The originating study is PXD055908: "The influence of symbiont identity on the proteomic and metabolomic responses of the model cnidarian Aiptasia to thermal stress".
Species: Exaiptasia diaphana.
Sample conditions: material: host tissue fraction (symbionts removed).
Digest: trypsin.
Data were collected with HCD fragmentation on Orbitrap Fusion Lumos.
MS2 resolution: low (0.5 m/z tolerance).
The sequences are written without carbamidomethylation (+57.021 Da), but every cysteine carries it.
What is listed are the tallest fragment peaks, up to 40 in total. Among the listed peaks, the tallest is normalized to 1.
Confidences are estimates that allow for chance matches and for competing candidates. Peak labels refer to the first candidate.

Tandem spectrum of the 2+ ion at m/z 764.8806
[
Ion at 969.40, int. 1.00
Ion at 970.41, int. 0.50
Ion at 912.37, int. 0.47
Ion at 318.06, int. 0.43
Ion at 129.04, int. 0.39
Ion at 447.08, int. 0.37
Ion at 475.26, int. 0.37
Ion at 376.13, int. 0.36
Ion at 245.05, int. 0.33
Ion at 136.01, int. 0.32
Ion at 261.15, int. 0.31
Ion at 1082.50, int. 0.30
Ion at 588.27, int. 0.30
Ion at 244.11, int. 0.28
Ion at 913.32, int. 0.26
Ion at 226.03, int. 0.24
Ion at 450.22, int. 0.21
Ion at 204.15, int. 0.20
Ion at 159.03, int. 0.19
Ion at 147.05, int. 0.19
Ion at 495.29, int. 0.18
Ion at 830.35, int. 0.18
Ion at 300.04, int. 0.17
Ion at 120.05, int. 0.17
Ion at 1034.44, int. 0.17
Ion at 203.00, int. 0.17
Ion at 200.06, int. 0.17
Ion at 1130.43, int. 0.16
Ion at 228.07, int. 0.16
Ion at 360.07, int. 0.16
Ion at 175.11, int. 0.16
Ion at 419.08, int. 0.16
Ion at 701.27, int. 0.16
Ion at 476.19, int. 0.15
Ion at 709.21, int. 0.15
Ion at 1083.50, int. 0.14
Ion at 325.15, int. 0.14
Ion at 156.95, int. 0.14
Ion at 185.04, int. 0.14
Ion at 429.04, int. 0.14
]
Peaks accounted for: y1-H2O 129.04 | y1 147.05 | a2 175.11 | b2-H2O 185.04 | b2 203.00 | y2-NH3 244.11 | y2 261.15 | b3-H2O 300.04 | b3 318.06 | y3 376.13 | a4 419.08 | b4-H2O 429.04 | b4 447.08 | y4 475.26 | y4+i 476.19 | y5 588.27 | y6 701.27 | y8 912.37 | y8+i 913.32 | y9 969.40 | y9+i 970.41 | y10 1082.50 | y10+i 1083.50
Candidates, best first:
#1 SDDELGPNIIVDNK | 0.99
Modifications: none
Molecular formula: C64H105N17O26
Share of listed intensity explained: 68%
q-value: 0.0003
Protein match: Neuroglian-like (A0A913YNL4)